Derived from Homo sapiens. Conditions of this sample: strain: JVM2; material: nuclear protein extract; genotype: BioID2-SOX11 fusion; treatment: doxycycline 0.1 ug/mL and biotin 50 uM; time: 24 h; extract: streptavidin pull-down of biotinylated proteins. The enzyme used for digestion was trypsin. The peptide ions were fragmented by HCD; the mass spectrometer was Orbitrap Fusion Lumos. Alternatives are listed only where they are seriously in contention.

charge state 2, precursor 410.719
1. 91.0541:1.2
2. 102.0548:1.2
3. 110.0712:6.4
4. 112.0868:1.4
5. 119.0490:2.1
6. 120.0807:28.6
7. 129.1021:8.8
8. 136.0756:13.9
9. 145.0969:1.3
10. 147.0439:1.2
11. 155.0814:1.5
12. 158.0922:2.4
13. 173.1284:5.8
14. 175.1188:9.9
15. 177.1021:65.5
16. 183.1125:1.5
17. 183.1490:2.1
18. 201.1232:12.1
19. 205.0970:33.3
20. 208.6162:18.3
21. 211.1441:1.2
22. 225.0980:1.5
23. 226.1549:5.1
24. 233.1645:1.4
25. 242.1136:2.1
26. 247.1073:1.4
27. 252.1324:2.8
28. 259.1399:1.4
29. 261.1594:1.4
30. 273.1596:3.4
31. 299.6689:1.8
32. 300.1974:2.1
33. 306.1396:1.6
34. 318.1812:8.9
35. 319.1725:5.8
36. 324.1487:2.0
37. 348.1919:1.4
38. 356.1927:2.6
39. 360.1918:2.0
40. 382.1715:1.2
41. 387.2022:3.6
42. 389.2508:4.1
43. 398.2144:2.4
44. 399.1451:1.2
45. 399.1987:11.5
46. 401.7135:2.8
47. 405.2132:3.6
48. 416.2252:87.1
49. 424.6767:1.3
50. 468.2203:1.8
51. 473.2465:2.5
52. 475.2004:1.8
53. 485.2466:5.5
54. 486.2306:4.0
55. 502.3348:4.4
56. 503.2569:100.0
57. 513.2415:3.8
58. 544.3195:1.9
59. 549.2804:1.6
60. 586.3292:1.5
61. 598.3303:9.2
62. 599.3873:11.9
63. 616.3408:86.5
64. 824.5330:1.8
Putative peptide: GFLSPGSR, probability 99%
Chemical formula: C36H57N11O11
Theoretical neutral mass: 819.4239 Da
Matched intensity: 83%
Order taken from the database: G1-F2, G6-S7
Identified fragments:
ion	m/z
immonium R-NH3	112.0868
immonium F	120.0807
PG internal	155.0814
y1-NH3	158.0922
LS-CO internal	173.1284
y1	175.1188
a2	177.1021
LS-H2O internal	183.1125
LS internal	201.1232
b2	205.0970
y4 2+	208.6162
FL-CO internal	233.1645
SPG internal	242.1136
y5 2+	252.1324
FL internal	261.1594
y6-H2O 2+	299.6689
b3	318.1812
y3	319.1725
FLS internal	348.1919
b4-H2O	387.2022
y4-H2O	398.2144
y4-NH3	399.1987
p-H2O 2+	401.7135
b4	405.2132
y4	416.2252
y5-H2O	485.2466
y5-NH3	486.2306
y5	503.2569
y6-H2O	598.3303
y6	616.3408